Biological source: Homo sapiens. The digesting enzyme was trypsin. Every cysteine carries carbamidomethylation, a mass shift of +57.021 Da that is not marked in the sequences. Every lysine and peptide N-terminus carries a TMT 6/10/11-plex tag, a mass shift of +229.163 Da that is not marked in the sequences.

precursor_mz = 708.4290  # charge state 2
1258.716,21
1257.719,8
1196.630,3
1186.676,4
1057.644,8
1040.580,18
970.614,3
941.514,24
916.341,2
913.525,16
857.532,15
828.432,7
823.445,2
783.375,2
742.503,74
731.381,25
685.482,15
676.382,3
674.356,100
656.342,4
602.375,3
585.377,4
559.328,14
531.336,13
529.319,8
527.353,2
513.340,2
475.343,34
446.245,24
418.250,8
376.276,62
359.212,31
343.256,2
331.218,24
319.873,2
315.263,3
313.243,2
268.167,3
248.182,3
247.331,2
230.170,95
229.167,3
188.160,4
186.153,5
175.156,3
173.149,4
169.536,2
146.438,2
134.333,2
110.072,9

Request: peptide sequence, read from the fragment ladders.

Converting the precursor at m/z 708.4290 (2+) to neutral mass gives 1414.843 Da.

Beginning at water plus a proton (19.018), read the y ions from the C-terminus:
y1 376.276: +357.258 = K(+229.16)
y2 475.343: +99.067 = V
y4 685.482: +210.139 = a gap that could be L/I + P
y5 742.503: +57.021 = G
y6 857.532: +115.029 = D
y7 970.614: +113.082 = L/I
y8 1057.644: +87.030 = S
From the last y ion up to MH+: 358.21 = E with the terminal +229.16

b series, N-terminal residue first, counted from a proton (1.007):
b1 359.212: +358.205 = E with the terminal +229.16
b2 446.245: +87.033 = S
b3 559.328: +113.083 = L/I
b4 674.356: +115.028 = D
b5 731.381: +57.025 = G
b6 828.432: +97.051 = P
b7 941.514: +113.082 = L/I
b8 1040.580: +99.066 = V
From the last b ion to the whole peptide (MH+ - H2O): 357.26 = K(+229.16)

The match is ESLDGPIVK (calculated mass 1414.844 Da). Note that the steps do not separate L from I.

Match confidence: high
Labelled peaks: 230.170 (tag ion); 268.167 (internal GPI); 331.218 (a1); 359.212 (b1); 376.276 (y1); 418.250 (a2); 446.245 (b2); 475.343 (y2); 531.336 (a3); 559.328 (b3); 656.342 (b4-H2O); 674.356 (b4); 685.482 (y4); 731.381 (b5); 742.503 (y5); 828.432 (b6); 857.532 (y6); 913.525 (a7); 941.514 (b7); 970.614 (y7); 1040.580 (b8); 1057.644 (y8)